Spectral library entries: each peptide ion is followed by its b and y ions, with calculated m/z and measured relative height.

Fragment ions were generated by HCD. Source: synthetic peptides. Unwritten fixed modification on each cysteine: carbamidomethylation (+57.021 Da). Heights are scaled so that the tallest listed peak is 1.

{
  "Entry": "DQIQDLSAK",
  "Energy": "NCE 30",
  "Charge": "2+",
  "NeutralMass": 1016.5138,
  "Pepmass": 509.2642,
  "mz_values": [147.113,218.150,244.093,305.182,331.179,357.177,387.721,418.266,533.293,661.352,774.436,902.494],
  "intensity_values": [0.240,0.080,1.000,0.220,0.010,0.130,0.030,0.170,0.290,0.660,0.910,0.010],
  "annotation": ["y1","y2","b2","y3","y6²⁺","b3","y7²⁺","y4","y5","y6","y7","y8"]
}

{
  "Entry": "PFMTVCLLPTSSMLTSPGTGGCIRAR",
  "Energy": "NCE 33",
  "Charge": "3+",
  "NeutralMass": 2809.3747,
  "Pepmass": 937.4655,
  "mz_values": [175.119,245.128,246.156,376.169,474.246,477.217,522.772,566.288,576.285,673.354,736.316,782.390,789.415,825.906,849.400,876.430,924.956,947.484,981.498,1038.040,1044.537,1118.056,1131.569,1160.584,1167.590,1218.114,1232.616,1283.634,1345.700,1357.168,1848.906],
  "intensity_values": [0.240,0.700,0.030,0.210,0.030,0.150,0.070,0.050,0.040,0.040,0.040,0.030,0.030,0.030,0.030,0.040,1.000,0.030,0.330,0.230,0.100,0.650,0.050,0.030,0.260,0.280,0.050,0.200,0.030,0.050,0.030],
  "annotation": ["y1","b2","y2","b3","y9²⁺","b4","y10²⁺","y11²⁺","b5","y13²⁺","b6","y15²⁺","y7","y16²⁺","b7","y17²⁺","y18²⁺","y9","y19²⁺","y20²⁺","y10","y21²⁺","y11","b10","y22²⁺","y23²⁺","y12","y24²⁺","y13","y25²⁺","y18"]
}

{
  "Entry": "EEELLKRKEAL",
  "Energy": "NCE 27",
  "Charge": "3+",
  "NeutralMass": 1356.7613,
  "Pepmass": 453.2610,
  "mz_values": [132.102,203.139,259.092,308.692,372.740,429.282,485.824,550.345,578.322,613.841,614.867,616.378,744.473,857.557],
  "intensity_values": [0.220,0.040,0.050,0.030,0.190,0.530,0.540,1.000,0.020,0.530,0.270,0.010,0.040,0.020],
  "annotation": ["y1","y2","b2","y5²⁺","y6²⁺","y7²⁺","y8²⁺","y9²⁺","b9²⁺","b10²⁺","y10²⁺","y5","y6","y7"]
}

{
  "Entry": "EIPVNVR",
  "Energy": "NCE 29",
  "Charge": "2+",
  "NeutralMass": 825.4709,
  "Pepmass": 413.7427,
  "mz_values": [175.119,243.134,274.187,292.679,388.230,487.299,584.352],
  "intensity_values": [0.080,0.050,0.030,0.880,0.410,0.320,1.000],
  "annotation": ["y1","b2","y2","y5²⁺","y3","y4","y5"]
}

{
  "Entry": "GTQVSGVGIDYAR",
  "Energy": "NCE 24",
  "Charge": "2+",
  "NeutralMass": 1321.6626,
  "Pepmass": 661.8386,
  "mz_values": [159.076,175.119,246.156,287.135,386.203,409.219,473.235,524.246,530.257,582.804,629.325,637.330,686.347,694.352,793.420,799.431,850.442,937.474,1036.542,1164.601],
  "intensity_values": [0.030,0.030,0.030,0.430,0.200,0.060,0.120,0.140,0.050,0.090,0.120,0.080,0.020,0.640,0.120,0.020,0.480,1.000,0.350,0.020],
  "annotation": ["b2","y1","y2","b3","b4","y3","b5","y4","b6","y11²⁺","b7","y5","b8","y6","y7","b9","y8","y9","y10","y11"]
}

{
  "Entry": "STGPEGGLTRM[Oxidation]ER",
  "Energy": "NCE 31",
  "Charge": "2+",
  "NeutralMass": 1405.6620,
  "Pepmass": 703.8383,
  "mz_values": [175.119,189.087,304.162,451.197,468.240,472.204,581.288,586.247,609.798,660.322,935.473,956.480,1232.558],
  "intensity_values": [0.700,0.070,0.110,0.070,1.000,0.060,0.180,0.040,0.390,0.110,0.040,0.060,0.210],
  "annotation": ["y1","b2","y2","y3","y8²⁺","b5","y10²⁺","b7","y11²⁺","y12²⁺","y8","b10","b12"]
}

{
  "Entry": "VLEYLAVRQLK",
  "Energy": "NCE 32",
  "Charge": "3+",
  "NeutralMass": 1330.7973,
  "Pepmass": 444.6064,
  "mz_values": [147.113,213.160,260.197,322.216,342.202,357.735,388.255,414.277,495.808,544.357,560.330,616.872,643.425,714.462,827.546,990.609,1119.652],
  "intensity_values": [0.250,0.210,0.120,0.020,0.020,0.120,0.040,0.280,0.430,0.220,0.490,0.280,0.360,1.000,0.630,0.290,0.050],
  "annotation": ["y1","b2","y2","y5²⁺","b3","y6²⁺","y3","y7²⁺","y8²⁺","y4","y9²⁺","y10²⁺","y5","y6","y7","y8","y9"]
}

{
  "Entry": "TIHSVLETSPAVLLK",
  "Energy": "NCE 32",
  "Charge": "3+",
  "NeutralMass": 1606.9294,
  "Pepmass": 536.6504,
  "mz_values": [147.113,187.144,215.139,260.197,320.723,352.198,364.239,373.281,390.716,439.230,441.240,472.349,538.298,543.386,640.439,651.382,727.471,780.425,828.519,881.473,957.562,968.505],
  "intensity_values": [0.100,0.140,0.050,0.080,0.560,0.130,0.080,0.150,0.030,0.130,0.020,0.110,0.200,0.150,1.000,0.220,0.210,0.160,0.180,0.040,0.040,0.010],
  "annotation": ["y1","y3²⁺","b2","y2","y6²⁺","b3","y7²⁺","y3","b7²⁺","b4","b8²⁺","y4","b5","y5","y6","b6","y7","b7","y8","b8","y9","b9"]
}

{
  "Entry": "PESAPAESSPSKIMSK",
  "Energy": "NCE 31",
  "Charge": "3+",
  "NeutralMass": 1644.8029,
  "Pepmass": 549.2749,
  "mz_values": [147.113,227.103,234.145,314.135,365.185,385.172,395.728,439.244,478.269,482.225,482.760,547.282,553.262,582.800,606.364,631.326,666.845,682.304,693.396,710.361,769.336,774.882,790.449,877.481,964.513,1093.556,1164.593,1261.646],
  "intensity_values": [0.180,0.340,0.170,0.110,0.150,0.410,0.500,0.130,0.080,0.020,0.100,0.030,0.250,0.070,0.040,1.000,0.130,0.190,0.120,0.480,0.030,0.260,0.700,0.180,0.260,0.090,0.090,0.030],
  "annotation": ["y1","b2","y2","b3","y3","b4","y7²⁺","y8²⁺","y4","b5","y9²⁺","y10²⁺","b6","y11²⁺","y5","y12²⁺","y13²⁺","b7","y6","y14²⁺","b8","y15²⁺","y7","y8","y9","y10","y11","y12"]
}

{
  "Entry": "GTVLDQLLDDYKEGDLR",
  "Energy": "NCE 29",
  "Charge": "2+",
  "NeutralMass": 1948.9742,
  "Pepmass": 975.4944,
  "mz_values": [159.076,175.119,258.145,288.203,371.229,460.251,486.256,589.294,614.314,668.841,717.389,727.398,732.870,790.384,840.483,846.926,880.452,896.460,946.984,955.509,995.479,1070.536,1110.506,1223.590,1336.674,1464.733,1490.737,1579.760,1662.786,1692.844,1775.870],
  "intensity_values": [0.020,0.120,0.190,1.000,0.090,0.180,0.120,0.210,0.080,0.040,0.140,0.150,0.220,0.210,0.060,0.370,0.380,0.150,0.030,0.050,0.340,0.050,0.640,0.830,0.430,0.180,0.060,0.360,0.320,0.110,0.030],
  "annotation": ["b2","y1","b3","y2","b4","y4","b5","y5","b6","y11²⁺","y6","b7","y12²⁺","y13²⁺","b8","y14²⁺","y7","y15²⁺","y16²⁺","b9","y8","b10","y9","y10","y11","y12","b13","y13","b15","y14","b16"]
}

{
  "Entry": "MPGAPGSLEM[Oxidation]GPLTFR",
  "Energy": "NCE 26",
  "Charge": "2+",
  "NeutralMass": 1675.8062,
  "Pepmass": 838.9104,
  "mz_values": [175.119,229.101,286.122,322.187,357.159,423.235,633.372,660.834,690.393,696.353,711.349,724.864,773.390,837.429,840.392,966.471,1079.555,1166.587,1223.609,1320.662,1391.699,1448.720,1545.773],
  "intensity_values": [0.030,0.050,0.120,0.020,0.430,0.040,0.020,1.000,0.080,0.080,0.020,0.030,0.560,0.070,0.020,0.080,0.040,0.040,0.070,0.860,0.020,0.100,0.040],
  "annotation": ["y1","b2","b3","y2","b4","y3","y5","y12²⁺","y6","y13²⁺","b8","y14²⁺","y15²⁺","y7","b9","y8","y9","y10","y11","y12","y13","y14","y15"]
}

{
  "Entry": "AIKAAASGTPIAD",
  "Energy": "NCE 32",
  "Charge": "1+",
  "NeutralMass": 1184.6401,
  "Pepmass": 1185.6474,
  "mz_values": [185.128,313.223,318.166,384.261,415.219,455.298,516.266,526.335,613.367,670.388,731.357,771.436,802.394,868.489,873.431,981.573,1001.526,1052.610],
  "intensity_values": [0.200,0.130,0.030,0.580,1.000,0.650,0.190,0.490,0.240,0.170,0.080,0.680,0.030,0.110,0.030,0.140,0.110,0.150],
  "annotation": ["b2","b3","y3","b4","y4","b5","y5","b6","b7","b8","y8","b9","y9","b10","y10","b11","y11","b12"]
}

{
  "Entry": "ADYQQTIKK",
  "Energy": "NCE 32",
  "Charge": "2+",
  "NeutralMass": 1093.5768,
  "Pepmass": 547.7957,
  "mz_values": [147.113,187.071,275.208,350.135,373.232,388.292,454.764,478.193,489.340,512.277,617.398,745.457,908.520,1023.547],
  "intensity_values": [0.410,0.370,0.500,0.150,0.120,0.200,1.000,0.110,0.270,0.620,0.660,0.720,0.640,0.160],
  "annotation": ["y1","b2","y2","b3","y6²⁺","y3","y7²⁺","b4","y4","y8²⁺","y5","y6","y7","y8"]
}